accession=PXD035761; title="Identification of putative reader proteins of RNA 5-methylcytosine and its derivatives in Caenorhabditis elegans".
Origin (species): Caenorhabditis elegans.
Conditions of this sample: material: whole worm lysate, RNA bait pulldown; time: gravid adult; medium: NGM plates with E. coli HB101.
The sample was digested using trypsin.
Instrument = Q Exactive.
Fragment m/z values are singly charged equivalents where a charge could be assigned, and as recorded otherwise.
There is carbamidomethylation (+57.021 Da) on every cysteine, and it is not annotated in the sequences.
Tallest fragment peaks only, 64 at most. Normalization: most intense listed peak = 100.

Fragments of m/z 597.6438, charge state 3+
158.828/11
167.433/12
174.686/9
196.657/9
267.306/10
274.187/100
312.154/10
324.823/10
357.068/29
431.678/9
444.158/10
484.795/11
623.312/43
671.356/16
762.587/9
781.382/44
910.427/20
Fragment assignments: y2 (274.187), y7 (781.382), y5 (623.312), y8 (910.427), b6 (671.356), b3-H2O (312.154)
Top candidate: ISELLDPLESAYADVR (fairly confident, 90%)
Formula: C79H127N19O28 | Monoisotopic mass: 1789.9098 Da | Explained intensity: 64% | Bond coverage: 5 of 15 | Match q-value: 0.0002 | From protein: Nuclear anchorage protein 1 (anc-1, Q9N4M4) | Taxon: Caenorhabditis elegans | Precursor neutral mass: 1789.910 Da